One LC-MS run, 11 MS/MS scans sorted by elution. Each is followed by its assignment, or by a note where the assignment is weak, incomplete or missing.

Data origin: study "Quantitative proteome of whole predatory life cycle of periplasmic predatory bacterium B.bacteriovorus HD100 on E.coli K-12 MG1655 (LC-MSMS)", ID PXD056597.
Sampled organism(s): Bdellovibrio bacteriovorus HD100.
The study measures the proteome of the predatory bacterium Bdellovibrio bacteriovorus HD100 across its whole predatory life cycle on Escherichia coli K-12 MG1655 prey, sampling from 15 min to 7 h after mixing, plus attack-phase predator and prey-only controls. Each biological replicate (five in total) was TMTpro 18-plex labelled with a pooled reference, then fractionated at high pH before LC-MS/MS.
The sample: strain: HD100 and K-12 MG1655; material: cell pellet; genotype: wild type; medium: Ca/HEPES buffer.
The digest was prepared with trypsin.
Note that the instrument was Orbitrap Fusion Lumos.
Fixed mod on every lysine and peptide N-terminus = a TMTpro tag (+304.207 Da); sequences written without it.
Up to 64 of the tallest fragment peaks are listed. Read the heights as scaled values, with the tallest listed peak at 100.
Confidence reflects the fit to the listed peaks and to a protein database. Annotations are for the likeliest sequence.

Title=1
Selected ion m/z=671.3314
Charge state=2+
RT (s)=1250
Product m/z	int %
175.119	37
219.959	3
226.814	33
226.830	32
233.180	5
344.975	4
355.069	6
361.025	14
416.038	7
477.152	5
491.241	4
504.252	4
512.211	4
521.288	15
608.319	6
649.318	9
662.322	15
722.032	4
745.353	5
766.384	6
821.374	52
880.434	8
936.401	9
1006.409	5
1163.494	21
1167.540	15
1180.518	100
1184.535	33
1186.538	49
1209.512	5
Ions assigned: {"175.119": "y1", "521.288": "b2", "608.319": "b3", "662.322": "precursor-H2O++", "766.384": "b5", "821.374": "y8", "880.434": "b6", "936.401": "y9", "1167.540": "b9"}
Peptide: TDSTGNTADR, very likely

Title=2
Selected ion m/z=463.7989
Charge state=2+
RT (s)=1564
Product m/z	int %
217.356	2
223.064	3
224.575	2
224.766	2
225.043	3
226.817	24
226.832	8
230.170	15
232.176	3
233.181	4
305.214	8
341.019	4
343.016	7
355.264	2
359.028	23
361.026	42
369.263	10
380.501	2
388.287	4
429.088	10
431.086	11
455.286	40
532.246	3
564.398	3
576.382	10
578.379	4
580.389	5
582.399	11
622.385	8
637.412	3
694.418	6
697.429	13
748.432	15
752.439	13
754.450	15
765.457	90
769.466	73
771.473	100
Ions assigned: none
Peptide: not identified

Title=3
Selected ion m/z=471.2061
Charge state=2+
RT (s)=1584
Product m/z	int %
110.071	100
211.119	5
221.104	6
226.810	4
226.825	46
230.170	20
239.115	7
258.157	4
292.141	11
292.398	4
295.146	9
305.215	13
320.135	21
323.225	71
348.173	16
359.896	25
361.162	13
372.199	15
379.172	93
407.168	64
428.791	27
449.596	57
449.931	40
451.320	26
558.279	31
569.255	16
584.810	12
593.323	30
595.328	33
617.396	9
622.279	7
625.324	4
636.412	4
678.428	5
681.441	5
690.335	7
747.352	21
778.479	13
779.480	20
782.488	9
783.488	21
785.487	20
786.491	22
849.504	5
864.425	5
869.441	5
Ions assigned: none
Peptide: no peptide assigned

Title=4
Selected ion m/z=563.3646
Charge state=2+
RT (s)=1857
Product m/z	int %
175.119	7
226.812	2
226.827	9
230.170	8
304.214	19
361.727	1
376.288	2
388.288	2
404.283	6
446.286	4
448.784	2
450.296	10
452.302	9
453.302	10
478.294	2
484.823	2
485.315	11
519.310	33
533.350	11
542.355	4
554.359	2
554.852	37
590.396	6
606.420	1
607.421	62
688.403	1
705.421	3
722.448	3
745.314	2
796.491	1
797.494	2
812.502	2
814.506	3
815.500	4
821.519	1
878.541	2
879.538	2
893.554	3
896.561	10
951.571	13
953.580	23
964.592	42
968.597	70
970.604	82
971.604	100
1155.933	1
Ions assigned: none
Peptide: no peptide assigned

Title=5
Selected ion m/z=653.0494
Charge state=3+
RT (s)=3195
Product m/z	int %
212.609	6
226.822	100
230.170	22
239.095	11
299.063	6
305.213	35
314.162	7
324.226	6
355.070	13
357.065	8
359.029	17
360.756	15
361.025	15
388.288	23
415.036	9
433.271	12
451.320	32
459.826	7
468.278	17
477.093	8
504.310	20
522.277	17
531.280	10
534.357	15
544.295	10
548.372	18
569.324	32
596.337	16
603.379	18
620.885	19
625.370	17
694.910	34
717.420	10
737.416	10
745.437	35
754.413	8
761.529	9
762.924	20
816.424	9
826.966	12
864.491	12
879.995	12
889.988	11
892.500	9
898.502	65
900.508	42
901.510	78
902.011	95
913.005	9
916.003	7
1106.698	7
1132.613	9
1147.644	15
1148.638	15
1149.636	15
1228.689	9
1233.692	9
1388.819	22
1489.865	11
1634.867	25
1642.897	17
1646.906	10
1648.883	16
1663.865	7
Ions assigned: {"305.213": "intact tag", "360.756": "y3++", "451.320": "y1", "468.278": "b1", "569.324": "b2", "694.910": "y10++", "737.416": "b4", "745.437": "y11++", "1388.819": "y10", "1489.865": "y11"}
Peptide: YTPANGTVELRK, likely

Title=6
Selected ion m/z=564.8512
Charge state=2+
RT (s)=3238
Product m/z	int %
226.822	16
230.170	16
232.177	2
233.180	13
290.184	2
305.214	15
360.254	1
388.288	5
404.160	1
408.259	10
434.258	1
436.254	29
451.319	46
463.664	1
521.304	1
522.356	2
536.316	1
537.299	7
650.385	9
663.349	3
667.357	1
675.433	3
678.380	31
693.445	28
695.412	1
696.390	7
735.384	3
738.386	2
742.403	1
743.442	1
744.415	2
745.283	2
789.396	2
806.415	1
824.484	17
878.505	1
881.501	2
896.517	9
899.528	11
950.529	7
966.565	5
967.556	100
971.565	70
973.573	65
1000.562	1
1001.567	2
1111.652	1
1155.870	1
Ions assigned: none
Peptide: no confident match

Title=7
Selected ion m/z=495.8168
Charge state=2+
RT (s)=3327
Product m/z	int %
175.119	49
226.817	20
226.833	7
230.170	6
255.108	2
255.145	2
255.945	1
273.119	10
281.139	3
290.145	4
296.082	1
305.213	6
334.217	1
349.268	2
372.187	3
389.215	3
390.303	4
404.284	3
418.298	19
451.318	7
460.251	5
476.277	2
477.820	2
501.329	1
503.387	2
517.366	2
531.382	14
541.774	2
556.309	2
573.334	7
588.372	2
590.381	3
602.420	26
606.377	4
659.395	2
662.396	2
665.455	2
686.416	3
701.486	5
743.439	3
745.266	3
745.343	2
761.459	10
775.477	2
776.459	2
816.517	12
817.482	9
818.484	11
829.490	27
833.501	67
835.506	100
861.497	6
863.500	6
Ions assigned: none
Peptide: unknown

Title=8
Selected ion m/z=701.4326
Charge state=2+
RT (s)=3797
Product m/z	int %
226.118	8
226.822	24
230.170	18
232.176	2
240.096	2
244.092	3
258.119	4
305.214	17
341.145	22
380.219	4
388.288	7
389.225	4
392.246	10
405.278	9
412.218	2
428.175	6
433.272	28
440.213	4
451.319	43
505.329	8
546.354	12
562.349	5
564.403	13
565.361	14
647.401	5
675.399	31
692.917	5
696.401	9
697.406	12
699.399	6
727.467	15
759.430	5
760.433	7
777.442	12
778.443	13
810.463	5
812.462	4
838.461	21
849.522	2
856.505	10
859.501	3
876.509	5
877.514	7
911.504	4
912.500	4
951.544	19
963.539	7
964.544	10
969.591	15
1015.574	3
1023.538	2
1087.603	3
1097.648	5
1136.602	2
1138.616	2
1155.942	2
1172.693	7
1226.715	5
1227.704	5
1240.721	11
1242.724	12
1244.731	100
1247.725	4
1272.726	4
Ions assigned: {"305.214": "intact tag", "451.319": "y1", "546.354": "b3", "564.403": "y2", "647.401": "a4", "675.399": "b4", "692.917": "precursor-NH3++", "727.467": "y3", "810.463": "a5", "838.461": "b5", "856.505": "y4", "951.544": "b6"}
Peptide: IGAEYLK, long shot
Apparently also in the isolation window: SIGNTVSPQDVMNK (3+, m/z 700.05): b2 505.329, b3 562.349, y2 565.361, y3 696.401, b5 777.442, b6 876.509, b7 963.539

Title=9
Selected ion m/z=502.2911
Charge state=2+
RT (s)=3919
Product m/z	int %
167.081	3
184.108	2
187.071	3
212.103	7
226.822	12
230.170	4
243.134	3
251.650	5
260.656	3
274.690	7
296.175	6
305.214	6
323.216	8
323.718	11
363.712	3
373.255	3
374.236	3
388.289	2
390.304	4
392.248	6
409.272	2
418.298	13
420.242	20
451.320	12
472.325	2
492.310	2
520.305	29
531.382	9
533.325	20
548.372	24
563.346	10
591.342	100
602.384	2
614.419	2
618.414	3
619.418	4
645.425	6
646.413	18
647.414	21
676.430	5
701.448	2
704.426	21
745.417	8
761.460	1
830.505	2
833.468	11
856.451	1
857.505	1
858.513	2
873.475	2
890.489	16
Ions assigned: none
Peptide: not identified

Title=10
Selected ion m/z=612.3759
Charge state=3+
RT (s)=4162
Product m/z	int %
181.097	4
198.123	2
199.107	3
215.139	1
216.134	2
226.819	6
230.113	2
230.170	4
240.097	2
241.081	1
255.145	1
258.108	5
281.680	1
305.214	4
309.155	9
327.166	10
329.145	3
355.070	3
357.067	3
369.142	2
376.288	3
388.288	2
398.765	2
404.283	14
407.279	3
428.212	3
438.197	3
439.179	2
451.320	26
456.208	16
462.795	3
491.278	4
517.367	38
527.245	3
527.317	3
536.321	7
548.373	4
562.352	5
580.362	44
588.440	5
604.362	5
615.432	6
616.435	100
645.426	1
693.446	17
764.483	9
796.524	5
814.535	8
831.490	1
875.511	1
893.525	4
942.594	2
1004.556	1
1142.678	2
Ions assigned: {"281.680": "y2-H2O++", "305.214": "intact tag", "451.320": "y1", "536.321": "y7-H2O++", "562.352": "y2-H2O", "580.362": "y2", "693.446": "y3", "764.483": "y4", "1142.678": "b8"}
Peptide: TLNIDPIAIEK, likely

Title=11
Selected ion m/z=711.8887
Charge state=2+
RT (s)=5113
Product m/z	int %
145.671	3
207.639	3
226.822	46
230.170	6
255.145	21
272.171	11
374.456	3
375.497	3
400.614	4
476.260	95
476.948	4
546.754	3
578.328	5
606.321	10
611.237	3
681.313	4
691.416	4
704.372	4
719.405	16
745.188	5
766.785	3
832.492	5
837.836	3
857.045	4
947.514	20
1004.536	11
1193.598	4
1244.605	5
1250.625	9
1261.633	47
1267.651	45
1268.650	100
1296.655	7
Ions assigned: none
Peptide: no peptide assigned